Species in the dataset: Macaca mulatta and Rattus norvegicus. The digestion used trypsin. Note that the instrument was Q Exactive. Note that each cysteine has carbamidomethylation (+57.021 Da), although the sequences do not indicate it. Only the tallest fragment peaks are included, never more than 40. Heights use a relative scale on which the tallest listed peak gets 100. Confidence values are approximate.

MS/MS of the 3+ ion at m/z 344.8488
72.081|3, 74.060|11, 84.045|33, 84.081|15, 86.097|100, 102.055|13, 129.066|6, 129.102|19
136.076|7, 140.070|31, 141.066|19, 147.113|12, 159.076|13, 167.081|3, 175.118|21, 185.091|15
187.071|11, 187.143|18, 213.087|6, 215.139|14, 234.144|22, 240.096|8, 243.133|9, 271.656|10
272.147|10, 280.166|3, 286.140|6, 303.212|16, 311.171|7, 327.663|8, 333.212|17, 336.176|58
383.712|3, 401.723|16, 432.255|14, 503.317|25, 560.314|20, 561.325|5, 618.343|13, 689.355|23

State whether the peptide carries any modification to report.
Nope.

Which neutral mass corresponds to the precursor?
Take the m/z, subtract 1.00728, multiply what remains by 3, and you get 1031.525 Da.

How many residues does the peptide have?
A total of 8 residues.

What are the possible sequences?
ETIEQEKR
ID confidence: 99%

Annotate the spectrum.
86.10 = L/I immonium | 336.18 = y5-H2O^2 | 84.05 = E-H2O immonium | 689.36 = y5 | 175.12 = y1 | 560.31 = y4 | 187.14 = TI-CO internal | 303.21 = y2 | 401.72 = y6^2 | 84.08 = K-NH3 immonium | 432.26 = y3 | 215.14 = TI internal | 102.06 = a1 | 74.06 = T immonium | 272.15 = y4-NH3^2 | 271.66 = y4-H2O^2 | 243.13 = IE internal | 213.09 = b2-H2O